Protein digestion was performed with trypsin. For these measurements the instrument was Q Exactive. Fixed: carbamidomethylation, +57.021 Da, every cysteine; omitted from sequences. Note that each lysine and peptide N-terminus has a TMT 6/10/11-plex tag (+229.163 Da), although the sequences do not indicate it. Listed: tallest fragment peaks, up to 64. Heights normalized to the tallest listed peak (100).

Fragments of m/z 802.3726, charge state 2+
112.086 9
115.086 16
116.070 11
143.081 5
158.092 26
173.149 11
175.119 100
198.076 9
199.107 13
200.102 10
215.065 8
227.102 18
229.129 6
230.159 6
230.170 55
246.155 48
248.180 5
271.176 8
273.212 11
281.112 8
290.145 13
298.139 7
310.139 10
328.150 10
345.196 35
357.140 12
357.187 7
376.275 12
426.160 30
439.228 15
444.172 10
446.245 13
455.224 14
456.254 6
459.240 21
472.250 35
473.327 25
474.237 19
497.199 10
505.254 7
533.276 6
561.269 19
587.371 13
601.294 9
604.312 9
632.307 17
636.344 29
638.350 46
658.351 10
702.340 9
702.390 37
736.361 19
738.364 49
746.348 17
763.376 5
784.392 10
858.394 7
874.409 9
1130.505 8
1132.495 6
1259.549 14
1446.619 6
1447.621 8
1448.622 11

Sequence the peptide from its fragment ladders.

Precursor m/z 802.3726, charge 2+, neutral mass 1602.731 Da.

y ladder, starting at 19.018 for water plus a proton, read from the C-terminus:
y1 175.119: +156.101 = R
y2 246.155: +71.036 = A
y4 472.250: +226.095 = a gap that could be E + P
y5 601.294: +129.044 = E
y7 858.394: +257.100 = a gap that could be A + W, or C(+57.02) + P, or E + Q
y? 1130.505: +272.111 = an unassigned stretch
y? 1259.549: +129.044 = E
From the final y ion to the full peptide (MH+): 344.19 = D with the terminal +229.16

Reading the b ions from the N-terminus, with a proton (1.007) as the start:
b1 345.196: +344.189 = D with the terminal +229.16
b2 474.237: +129.041 = E
b3 561.269: +87.032 = S
b4 632.307: +71.038 = A
b5 746.348: +114.041 = N
b6 874.409: +128.061 = Q
b8 1132.495: +258.086 = a mass that would fit E + E

From b 874.409, y 601.294 and the neutral mass: 129.04 = E

Result: DESANQEE[226.095]AR, incomplete where a mass is shown.

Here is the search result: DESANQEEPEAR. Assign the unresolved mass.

Gap 226.095 -> PE (226.095)
The peptide's calculated mass is 1602.732 Da.

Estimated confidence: very strong, 99%
Identified fragments:
* 175.119 = y1 +R
* 246.155 = y2 +A
* 472.250 = y4 +PE
* 601.294 = y5 +E
* 858.394 = y7 +QE
* 1130.505 = y10 +SAN
* 1259.549 = y11 +E
* 345.196 = b1 +D
* 474.237 = b2 +E
* 561.269 = b3 +S
* 632.307 = b4 +A
* 746.348 = b5 +N
* 874.409 = b6 +Q
* 1132.495 = b8 +EE
* 158.092 = y1-NH3
* 229.129 = y2-NH3
* 357.187 = y3-H2O
* 455.224 = y4-NH3
* 446.245 = a2
* 533.276 = a3
* 604.312 = a4
* 298.139 = internal-PEA
* 112.086 = Imm-R-NH3
* 230.170 = cleaved tag